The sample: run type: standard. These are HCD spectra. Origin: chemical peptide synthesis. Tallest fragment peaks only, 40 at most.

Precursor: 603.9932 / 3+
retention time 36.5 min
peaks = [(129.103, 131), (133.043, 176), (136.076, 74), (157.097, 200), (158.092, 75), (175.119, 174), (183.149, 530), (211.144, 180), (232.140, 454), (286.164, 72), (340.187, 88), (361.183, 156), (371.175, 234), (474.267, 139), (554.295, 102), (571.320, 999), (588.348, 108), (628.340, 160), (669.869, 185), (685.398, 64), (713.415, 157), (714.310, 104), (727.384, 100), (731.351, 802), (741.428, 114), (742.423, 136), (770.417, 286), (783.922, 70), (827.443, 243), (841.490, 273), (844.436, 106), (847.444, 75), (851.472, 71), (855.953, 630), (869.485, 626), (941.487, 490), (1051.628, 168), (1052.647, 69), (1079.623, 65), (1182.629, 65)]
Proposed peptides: {"VGSLDRLQPIC(+57.02)PIEGR": "99%"}
Error: +0.6 ppm; Matched intensity: 89%; Order taken from the database: none
Peak assignments: 175.119 is y1, 232.140 is y2, 361.183 is y3, 474.267 is y4, 571.320 is y5, 286.164 is y5²⁺, 731.351 is y6, 844.436 is y7, 941.487 is y8, 1182.629 is y10, 669.869 is y11²⁺, 727.384 is y12²⁺, 783.922 is y13²⁺, 827.443 is y14²⁺, 855.953 is y15²⁺, 157.097 is b2, 628.340 is b6, 741.428 is b7, 869.485 is b8, 1079.623 is b10, 158.092 is y1-NH3, 554.295 is y5-NH3, 847.444 is y15-NH3²⁺, 851.472 is b8-H2O, 129.103 is a2, 841.490 is a8, 1051.628 is a10, 183.149 is internal-PI-CO, 211.144 is internal-PI, 340.187 is internal-PIE, 371.175 is internal-PIC(+57.02), 133.043 is immonium C(cam)